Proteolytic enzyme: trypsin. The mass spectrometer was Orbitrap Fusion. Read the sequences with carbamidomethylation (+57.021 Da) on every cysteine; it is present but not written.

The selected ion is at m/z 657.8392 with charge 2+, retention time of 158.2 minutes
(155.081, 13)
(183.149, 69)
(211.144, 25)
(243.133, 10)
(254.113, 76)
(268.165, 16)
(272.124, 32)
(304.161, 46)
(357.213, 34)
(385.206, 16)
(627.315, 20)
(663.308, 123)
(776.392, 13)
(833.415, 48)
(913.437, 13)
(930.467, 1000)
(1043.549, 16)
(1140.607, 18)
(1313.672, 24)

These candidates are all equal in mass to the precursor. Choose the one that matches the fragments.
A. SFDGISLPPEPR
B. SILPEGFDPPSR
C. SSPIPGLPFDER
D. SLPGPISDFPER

SSPIPGLPFDER, listed as C. How many b and y ions does each candidate match? 0 for A, 0 for B, 9 for C and 2 for D.

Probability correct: 0.99
Peak annotations: 155.081 [internal-PG], 183.149 [internal-PI-CO], 211.144 [internal-PI], 254.113 [b3-H2O], 268.165 [internal-IPG], 272.124 [b3], 304.161 [y2], 357.213 [a4], 385.206 [b4], 627.315 [internal-PGLPFD], 663.308 [y5], 776.392 [y6], 833.415 [y7], 913.437 [y8-NH3], 930.467 [y8], 1043.549 [y9], 1140.607 [y10]